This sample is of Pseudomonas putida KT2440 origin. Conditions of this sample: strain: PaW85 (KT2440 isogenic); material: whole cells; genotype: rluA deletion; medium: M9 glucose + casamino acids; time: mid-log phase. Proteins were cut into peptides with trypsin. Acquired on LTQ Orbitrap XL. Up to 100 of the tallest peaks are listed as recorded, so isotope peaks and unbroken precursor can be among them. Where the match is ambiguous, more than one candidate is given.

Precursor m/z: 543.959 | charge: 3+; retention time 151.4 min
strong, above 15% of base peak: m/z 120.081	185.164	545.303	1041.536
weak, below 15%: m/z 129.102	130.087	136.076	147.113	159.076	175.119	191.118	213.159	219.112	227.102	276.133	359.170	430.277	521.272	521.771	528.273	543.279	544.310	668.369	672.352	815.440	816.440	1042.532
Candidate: IVFAGTPEFAAEHLK
Conf.: 0.90
Not ruled out: none close
Mods: none | Chemical formula: C77H116N18O21 | Theoretical neutral mass: 1628.8562 Da | Backbone bonds with an ion: 5 of 14 | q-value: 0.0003 | Protein match: Methionyl-tRNA formyltransferase (fmt, Q88RR2) | Location: 3-17
Peak annotations: 120.081 F immonium, 129.102 y1-H2O, 130.087 y1-NH3, 147.113 y1, 159.076 int GT, 185.164 a2, 191.118 int FA-CO, 213.159 b2, 219.112 int FA, 227.102 int PE, 276.133 int FAG, 521.272 y9++, 521.771 y9++ iso1, 668.369 y6, 815.440 b8, 816.440 b8 iso1, 1041.536 y9, 1042.532 y9 iso1